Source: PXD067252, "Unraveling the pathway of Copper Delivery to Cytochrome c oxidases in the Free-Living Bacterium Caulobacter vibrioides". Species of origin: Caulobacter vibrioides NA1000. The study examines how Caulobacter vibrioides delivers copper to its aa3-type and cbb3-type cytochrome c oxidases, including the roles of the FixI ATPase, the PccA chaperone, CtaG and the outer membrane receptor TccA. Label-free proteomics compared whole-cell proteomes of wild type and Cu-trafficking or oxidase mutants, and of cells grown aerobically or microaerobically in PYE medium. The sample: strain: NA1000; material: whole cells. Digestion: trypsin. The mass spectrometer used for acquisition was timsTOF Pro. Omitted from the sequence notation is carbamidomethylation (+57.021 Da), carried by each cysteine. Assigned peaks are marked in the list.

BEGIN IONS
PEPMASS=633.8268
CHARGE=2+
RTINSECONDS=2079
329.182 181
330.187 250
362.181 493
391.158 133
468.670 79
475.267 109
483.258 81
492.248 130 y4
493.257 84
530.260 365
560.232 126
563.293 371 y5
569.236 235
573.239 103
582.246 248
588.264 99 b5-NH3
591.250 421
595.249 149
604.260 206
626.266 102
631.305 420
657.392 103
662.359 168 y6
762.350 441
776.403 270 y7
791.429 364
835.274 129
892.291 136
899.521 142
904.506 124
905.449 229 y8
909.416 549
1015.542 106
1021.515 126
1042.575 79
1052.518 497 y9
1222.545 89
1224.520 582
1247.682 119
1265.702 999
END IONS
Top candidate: TIFENVAYGPR
Posterior probability: 99%
Calculated monoisotopic mass: 1265.6404 Da
Precursor mass error: -1.1 ppm
Matched intensity: 18%
Cleavages seen: 6 of 10
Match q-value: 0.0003
Neutral mass: 1265.639 Da
Residues whose order the peaks leave open: T1-I2, Y8-R11